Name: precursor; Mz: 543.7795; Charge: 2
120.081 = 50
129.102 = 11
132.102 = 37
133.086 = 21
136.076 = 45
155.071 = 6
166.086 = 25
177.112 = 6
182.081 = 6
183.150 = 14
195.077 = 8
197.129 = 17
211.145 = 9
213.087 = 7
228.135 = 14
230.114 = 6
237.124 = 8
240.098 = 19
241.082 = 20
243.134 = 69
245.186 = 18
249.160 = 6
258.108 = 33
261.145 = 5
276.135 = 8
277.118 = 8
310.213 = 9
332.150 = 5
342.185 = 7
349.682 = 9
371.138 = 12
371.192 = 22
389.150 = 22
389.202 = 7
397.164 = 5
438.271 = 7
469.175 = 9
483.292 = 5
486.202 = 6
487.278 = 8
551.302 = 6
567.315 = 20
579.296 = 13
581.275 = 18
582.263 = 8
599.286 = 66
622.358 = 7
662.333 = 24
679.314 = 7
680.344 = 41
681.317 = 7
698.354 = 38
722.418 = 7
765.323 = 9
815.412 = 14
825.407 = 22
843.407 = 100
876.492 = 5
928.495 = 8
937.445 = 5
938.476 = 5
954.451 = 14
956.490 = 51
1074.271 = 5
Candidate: QEMPLVQEL, very high, 99%
Modifications: none
Molecular formula: C47H79N11O16S
Mass error: +1.6 ppm
Bond coverage: 7 of 8
Source protein: Voltage-gated chloride channel TMC4 (TMC4, Q7Z404)
Protein positions: 377-385
Protein's organism: Homo sapiens
Precursor neutral mass: 1085.544 Da
Order not fixed by the main ion series: Q1-E2
Ions assigned:
120.081 = 50 <unassigned>
129.102 = 11 <unassigned>
132.102 = 37 <y1>
133.086 = 21 <unassigned>
136.076 = 45 <unassigned>
155.071 = 6 <unassigned>
166.086 = 25 <unassigned>
177.112 = 6 <unassigned>
182.081 = 6 <unassigned>
183.150 = 14 <internal-PL-CO>
195.077 = 8 <unassigned>
197.129 = 17 <unassigned>
211.145 = 9 <internal-PL>
213.087 = 7 <unassigned>
228.135 = 14 <internal-VQ>
230.114 = 6 <a2>
237.124 = 8 <unassigned>
240.098 = 19 <b2-H2O>
241.082 = 20 <b2-NH3>
243.134 = 69 <y2-H2O>
245.186 = 18 <unassigned>
249.160 = 6 <unassigned>
258.108 = 33 <b2>
261.145 = 5 <y2>
276.135 = 8 <unassigned>
277.118 = 8 <unassigned>
310.213 = 9 <internal-PLV>
332.150 = 5 <unassigned>
342.185 = 7 <internal-MPL>
349.682 = 9 <unassigned>
371.138 = 12 <b3-H2O>
371.192 = 22 <y3-H2O>
389.150 = 22 <b3>
389.202 = 7 <y3>
397.164 = 5 <unassigned>
438.271 = 7 <internal-PLVQ>
469.175 = 9 <b4-NH3>
483.292 = 5 <unassigned>
486.202 = 6 <b4>
487.278 = 8 <unassigned>
551.302 = 6 <unassigned>
567.315 = 20 <internal-PLVQE>
579.296 = 13 <unassigned>
581.275 = 18 <b5-H2O>
582.263 = 8 <b5-NH3>
599.286 = 66 <b5>
622.358 = 7 <unassigned>
662.333 = 24 <unassigned>
679.314 = 7 <unassigned>
680.344 = 41 <b6-H2O>
681.317 = 7 <unassigned>
698.354 = 38 <b6>
722.418 = 7 <unassigned>
765.323 = 9 <unassigned>
815.412 = 14 <unassigned>
825.407 = 22 <unassigned>
843.407 = 100 <unassigned>
876.492 = 5 <unassigned>
928.495 = 8 <unassigned>
937.445 = 5 <b8-H2O>
938.476 = 5 <unassigned>
954.451 = 14 <unassigned>
956.490 = 51 <unassigned>
1074.271 = 5 <unassigned>

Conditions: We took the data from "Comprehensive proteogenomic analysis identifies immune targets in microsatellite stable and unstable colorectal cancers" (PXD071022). Sample species: Homo sapiens. Sample conditions: material: primary tumor tissue (sigmoid colon); clinical group: colon adenocarcinoma; extract: HLA class I peptides (W6/32 immunoprecipitation). Digestion: none; peptides measured without protease treatment. MS instrument: Orbitrap Ascend.